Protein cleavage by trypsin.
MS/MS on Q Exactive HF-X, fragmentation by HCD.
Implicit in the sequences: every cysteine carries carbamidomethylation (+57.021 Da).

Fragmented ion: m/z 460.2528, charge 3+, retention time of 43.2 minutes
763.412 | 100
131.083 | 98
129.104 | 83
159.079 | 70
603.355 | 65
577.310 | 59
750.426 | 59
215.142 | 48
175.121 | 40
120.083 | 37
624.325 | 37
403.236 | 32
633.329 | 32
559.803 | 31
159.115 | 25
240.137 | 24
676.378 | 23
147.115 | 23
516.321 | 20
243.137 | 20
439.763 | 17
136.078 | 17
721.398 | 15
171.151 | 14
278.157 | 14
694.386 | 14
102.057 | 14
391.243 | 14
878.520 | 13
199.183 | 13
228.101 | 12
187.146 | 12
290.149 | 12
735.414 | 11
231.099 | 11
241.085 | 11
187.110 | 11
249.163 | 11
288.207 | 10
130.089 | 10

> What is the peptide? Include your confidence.
IEEEKFSIIDR
Reliability: high, 99%
Lower-ranked matches: nothing close

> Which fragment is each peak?
m/z 102.057: imm E
m/z 120.083: imm F
m/z 175.121: y1
m/z 215.142: a2
m/z 243.137: b2
m/z 290.149: y2
m/z 403.236: y3
m/z 439.763: y7 2+
m/z 516.321: y4
m/z 559.803: y9-H2O 2+
m/z 603.355: y5
m/z 624.325: y10-H2O 2+
m/z 633.329: y10 2+
m/z 750.426: y6
m/z 878.520: y7
Probable co-eluting peptide: SASVADLMK (2+), giving y1 147.115, b2 159.079, y2 278.157, y3 391.243, y5 577.310, y6 676.378, y7 763.412